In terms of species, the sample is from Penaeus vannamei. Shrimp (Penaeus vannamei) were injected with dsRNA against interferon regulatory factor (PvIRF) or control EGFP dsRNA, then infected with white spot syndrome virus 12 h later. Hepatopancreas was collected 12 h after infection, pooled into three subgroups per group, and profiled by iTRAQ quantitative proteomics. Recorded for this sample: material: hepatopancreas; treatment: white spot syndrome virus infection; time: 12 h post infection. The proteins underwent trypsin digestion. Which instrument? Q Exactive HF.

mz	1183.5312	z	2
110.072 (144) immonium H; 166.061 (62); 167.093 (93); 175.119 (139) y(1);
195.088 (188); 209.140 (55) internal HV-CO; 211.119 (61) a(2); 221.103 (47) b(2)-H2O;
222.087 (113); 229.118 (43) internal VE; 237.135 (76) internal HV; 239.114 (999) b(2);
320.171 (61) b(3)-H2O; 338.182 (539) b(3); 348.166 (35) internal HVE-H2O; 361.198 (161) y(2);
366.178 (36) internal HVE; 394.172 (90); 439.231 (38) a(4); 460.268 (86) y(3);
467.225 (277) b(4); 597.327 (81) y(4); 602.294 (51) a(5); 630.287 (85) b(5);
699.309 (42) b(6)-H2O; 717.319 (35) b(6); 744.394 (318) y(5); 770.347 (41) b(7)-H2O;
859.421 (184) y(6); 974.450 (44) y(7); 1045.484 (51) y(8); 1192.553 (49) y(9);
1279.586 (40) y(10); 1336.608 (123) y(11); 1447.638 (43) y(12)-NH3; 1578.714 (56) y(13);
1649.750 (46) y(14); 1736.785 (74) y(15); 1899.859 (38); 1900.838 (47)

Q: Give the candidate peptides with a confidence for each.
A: THVEYSANQGSFADDFHVWR
Confidence in the match: almost certain

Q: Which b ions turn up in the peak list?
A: b2, b3, b4, b5 and b6.